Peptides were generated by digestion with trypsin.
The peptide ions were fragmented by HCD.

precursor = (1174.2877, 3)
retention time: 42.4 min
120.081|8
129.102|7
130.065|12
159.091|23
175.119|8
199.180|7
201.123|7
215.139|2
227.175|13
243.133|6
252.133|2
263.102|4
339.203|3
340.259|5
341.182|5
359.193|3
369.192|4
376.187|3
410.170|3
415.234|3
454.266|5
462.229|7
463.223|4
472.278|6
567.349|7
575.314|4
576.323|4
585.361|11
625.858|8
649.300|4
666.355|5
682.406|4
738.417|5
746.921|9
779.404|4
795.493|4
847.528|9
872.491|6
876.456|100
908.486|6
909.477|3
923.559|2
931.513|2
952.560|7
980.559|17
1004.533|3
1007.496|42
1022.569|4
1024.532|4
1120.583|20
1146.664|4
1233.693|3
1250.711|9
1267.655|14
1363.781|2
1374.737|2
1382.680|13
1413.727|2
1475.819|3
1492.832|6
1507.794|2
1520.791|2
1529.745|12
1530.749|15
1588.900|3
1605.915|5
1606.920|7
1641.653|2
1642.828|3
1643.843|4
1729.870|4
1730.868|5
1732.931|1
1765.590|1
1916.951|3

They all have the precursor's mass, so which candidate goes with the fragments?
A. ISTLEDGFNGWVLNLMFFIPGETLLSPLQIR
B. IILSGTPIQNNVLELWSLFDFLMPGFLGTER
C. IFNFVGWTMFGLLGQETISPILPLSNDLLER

The answer is B, IILSGTPIQNNVLELWSLFDFLMPGFLGTER. Count of matched b and y ions: 3 for A, 22 for B and 2 for C.

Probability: 99%
Peaks accounted for: 120.08: Imm-F | 159.09: Imm-W | 175.12: y1 | 199.18: a2 | 201.12: int LS | 215.14: int LE-CO | 227.18: b2 | 243.13: int LE | 263.10: int FD | 339.20: int PIQ | 340.26: b3 | 359.19: int LSGT | 376.19: int LFD | 410.17: int FDF | 415.23: int PGFL | 462.23: y4 | 567.35: b6-H2O | 575.31: y5 | 585.36: b6 | 666.36: int PIQNNV | 682.41: b7 | 779.40: y7 | 795.49: b8 | 876.46: y8 | 923.56: b9 | 1007.50: y9 | 1120.58: y10 | 1233.69: b12-NH3 | 1250.71: b12 | 1267.66: y11 | 1363.78: b13 | 1382.68: y12 | 1475.82: b14-NH3 | 1492.83: b14 | 1529.75: y13 | 1530.75: y13 13C | 1588.90: b15-NH3 | 1605.92: b15 | 1606.92: b15 13C | 1642.83: y14 | 1643.84: y14 13C | 1729.87: y15 | 1730.87: y15 13C